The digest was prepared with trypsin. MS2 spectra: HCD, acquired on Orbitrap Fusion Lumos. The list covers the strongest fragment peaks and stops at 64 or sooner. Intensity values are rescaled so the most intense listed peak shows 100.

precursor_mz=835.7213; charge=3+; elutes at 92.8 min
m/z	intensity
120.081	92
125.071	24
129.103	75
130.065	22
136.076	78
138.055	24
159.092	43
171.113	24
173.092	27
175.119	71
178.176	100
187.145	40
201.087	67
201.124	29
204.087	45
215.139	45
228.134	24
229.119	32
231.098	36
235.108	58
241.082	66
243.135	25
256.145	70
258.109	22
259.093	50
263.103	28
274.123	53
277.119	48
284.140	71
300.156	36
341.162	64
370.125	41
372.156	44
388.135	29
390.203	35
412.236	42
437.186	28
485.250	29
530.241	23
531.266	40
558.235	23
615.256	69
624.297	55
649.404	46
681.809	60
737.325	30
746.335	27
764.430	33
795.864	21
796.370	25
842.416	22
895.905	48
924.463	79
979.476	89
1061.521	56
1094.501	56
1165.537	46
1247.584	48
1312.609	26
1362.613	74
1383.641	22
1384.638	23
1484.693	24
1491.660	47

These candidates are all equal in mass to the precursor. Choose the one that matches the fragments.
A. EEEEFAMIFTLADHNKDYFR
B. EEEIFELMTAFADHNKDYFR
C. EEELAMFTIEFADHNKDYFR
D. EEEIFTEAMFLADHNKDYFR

The answer is B, EEEIFELMTAFADHNKDYFR.

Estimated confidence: 99%
Fragment annotation:
120.081  immonium F
979.476  y7
136.076  immonium Y
175.119  y1
241.082  b2-H2O
1094.501  y8
259.093  b2
1165.537  y9
370.125  b3-H2O
231.098  a2
390.203  int. EIF
485.250  y3
388.135  b3
1312.609  y10
1484.693  y12
1384.638  y11 M+1
1383.641  y11
842.416  y6